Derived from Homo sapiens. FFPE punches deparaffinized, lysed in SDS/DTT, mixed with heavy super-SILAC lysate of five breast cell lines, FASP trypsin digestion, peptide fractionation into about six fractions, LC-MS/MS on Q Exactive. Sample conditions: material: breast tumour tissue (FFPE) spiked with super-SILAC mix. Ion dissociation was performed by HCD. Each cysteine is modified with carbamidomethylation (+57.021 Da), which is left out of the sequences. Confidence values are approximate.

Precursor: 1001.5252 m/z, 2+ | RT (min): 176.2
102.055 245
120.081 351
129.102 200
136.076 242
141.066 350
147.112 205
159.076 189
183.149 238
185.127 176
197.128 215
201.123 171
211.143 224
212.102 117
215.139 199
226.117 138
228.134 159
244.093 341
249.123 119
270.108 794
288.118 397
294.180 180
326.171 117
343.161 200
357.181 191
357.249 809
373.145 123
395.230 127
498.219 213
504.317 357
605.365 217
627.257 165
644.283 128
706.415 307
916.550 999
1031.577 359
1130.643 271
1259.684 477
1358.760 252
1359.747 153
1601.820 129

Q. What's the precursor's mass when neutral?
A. Result 2001.036 Da; calc: (m/z − 1.00728) × 2.

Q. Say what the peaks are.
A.
147.11: y1+ +K
357.25: y3+ +PL
504.32: y4+ +F
605.37: y5+ +T
706.42: y6+ +T
916.55: y8+ +PI
1031.58: y9+ +D
1130.64: y10+ +V
1259.68: y11+ +E
1358.76: y12+ +V
159.08: b2+ +GT
288.12: b3+ +E
644.28: b6+ +INE
129.10: y1-H2O+
141.07: b2-H2O+
270.11: b3-H2O+
498.22: b5-NH3+
627.26: b6-NH3+
183.15: internal PI-CO
197.13: internal IT-H2O
211.14: internal PI
215.14: internal IT
228.13: internal IN
244.09: internal NE
249.12: internal TF
326.17: internal DPI
343.16: internal NEV
102.06: imm(E)
120.08: imm(F)

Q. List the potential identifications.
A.
1. GTEINEVEVDPITTFPLK (confidence 99%)

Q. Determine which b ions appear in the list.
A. b2, b3 and b6.

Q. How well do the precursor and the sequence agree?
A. m/z (calc) = 1001.5226; error = +2.6 ppm.

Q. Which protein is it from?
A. Collagen alpha-1(XIV) chain (COL14A1, Q05707), residues 574 to 591.